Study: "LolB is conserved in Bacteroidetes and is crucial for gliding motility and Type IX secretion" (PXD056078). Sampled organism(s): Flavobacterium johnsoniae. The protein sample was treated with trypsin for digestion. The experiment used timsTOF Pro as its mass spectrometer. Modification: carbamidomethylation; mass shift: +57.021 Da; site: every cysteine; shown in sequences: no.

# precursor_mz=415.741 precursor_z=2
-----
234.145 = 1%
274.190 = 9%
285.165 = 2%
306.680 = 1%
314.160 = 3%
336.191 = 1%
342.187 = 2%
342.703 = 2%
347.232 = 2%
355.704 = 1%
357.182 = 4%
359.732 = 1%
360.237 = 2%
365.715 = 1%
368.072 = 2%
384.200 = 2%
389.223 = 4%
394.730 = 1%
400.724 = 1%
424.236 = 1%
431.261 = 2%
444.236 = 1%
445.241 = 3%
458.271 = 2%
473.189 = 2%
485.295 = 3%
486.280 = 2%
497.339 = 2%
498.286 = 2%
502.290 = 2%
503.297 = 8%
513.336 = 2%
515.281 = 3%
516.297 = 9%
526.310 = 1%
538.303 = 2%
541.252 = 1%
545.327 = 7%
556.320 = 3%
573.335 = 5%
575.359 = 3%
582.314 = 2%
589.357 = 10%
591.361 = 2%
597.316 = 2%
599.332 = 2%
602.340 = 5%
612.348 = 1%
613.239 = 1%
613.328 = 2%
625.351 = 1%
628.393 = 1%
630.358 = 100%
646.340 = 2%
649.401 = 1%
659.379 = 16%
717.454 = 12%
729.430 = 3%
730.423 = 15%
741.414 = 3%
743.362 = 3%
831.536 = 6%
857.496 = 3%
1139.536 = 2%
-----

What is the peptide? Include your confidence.
TVGALDVR - 98%

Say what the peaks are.
274.19 -> y2, 306.68 -> y6-H2O++, 502.29 -> y4, 556.32 -> y5-NH3, 573.34 -> y5, 612.35 -> y6-H2O, 613.33 -> y6-NH3, 630.36 -> y6, 729.43 -> y7